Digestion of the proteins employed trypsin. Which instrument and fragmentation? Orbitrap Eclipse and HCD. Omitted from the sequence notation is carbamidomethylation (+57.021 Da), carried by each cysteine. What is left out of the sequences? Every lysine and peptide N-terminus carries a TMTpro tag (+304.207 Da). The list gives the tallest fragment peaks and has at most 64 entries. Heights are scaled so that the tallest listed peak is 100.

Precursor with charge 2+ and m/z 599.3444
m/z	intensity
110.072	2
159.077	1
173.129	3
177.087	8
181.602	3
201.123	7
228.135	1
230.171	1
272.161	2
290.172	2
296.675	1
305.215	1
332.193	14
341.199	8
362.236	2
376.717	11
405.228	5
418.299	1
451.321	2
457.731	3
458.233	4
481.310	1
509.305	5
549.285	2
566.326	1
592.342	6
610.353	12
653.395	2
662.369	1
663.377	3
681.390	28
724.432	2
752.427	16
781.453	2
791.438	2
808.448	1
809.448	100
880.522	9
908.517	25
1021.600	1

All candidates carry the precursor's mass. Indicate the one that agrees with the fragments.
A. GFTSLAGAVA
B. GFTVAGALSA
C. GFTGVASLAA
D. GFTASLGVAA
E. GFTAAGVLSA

Candidate E. b and y ions matched: 3 for A, 7 for B, 3 for C, 4 for D and 10 for E.

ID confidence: very high, 99%
Peaks accounted for:
| m/z | ion |
|---|---|
| 809.448 | b(6) |
| 681.390 | b(4) |
| 908.517 | b(7) |
| 752.427 | b(5) |
| 610.353 | b(3) |
| 880.522 | a(7) |
| 177.087 | y(2) |
| 201.123 | internal LS |
| 592.342 | b(3)-H2O |
| 509.305 | b(2) |
| 663.377 | b(4)-H2O |
| 173.129 | internal LS-CO |
| 653.395 | a(4) |
| 272.161 | y(3)-H2O |
| 362.236 | b(1) |
| 724.432 | a(5) |
| 791.438 | b(6)-H2O |
| 290.172 | y(3) |
| 781.453 | a(6) |
| 481.310 | a(2) |
| 1021.600 | b(8) |
| 159.077 | y(2)-H2O |
| 305.215 | cleaved tag |
| 228.135 | internal AGV |